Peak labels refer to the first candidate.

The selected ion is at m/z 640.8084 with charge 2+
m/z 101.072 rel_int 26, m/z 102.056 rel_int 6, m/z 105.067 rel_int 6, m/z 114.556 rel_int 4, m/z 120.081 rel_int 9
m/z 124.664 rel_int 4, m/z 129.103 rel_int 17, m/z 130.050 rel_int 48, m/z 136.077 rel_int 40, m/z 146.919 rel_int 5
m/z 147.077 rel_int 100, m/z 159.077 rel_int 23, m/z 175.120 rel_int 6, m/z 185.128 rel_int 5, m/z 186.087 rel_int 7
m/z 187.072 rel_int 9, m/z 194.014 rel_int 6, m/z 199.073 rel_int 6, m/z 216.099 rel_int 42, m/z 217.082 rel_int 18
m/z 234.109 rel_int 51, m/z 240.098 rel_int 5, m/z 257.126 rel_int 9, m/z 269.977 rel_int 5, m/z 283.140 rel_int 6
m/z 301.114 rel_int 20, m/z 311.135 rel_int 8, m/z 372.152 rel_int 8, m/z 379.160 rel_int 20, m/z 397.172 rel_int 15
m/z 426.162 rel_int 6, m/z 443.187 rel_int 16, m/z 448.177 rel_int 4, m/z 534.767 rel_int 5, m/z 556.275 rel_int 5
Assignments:
y1+ 147.077
y2+ 234.109
y3+ 397.172
b2+ 187.072
b3+ 301.114
b4+ 372.152
b5+ 443.187
b6+ 556.275
y1-NH3+ 130.050
y2-H2O+ 216.099
y2-NH3+ 217.082
y3-H2O+ 379.160
b5-NH3+ 426.162
a2+ 159.077
int AL 185.128
int AN 186.087
int ANA 257.126
Q immonium 101.072
Y immonium 136.077
Peptide: DANAALLSQYSQ
Assignment confidence: 0.99
Mods: none
Chemical formula: C54H85N15O21
Precursor error: -1.7 ppm
Bond coverage: 8 of 11
Observed mass: 1279.602 Da
Stretches of unproven order: D1-A2, L7-Q9

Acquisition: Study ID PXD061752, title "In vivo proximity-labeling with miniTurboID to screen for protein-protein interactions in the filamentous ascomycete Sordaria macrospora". The specimen is from Sordaria macrospora. Conditions of this sample: material: mycelium, biotin affinity-enriched proteins; medium: Biomalt maize medium. Proteins were subjected to digestion with trypsin. Instrument for these spectra: Q Exactive HF. Note that fragments of known charge are reported as if singly charged.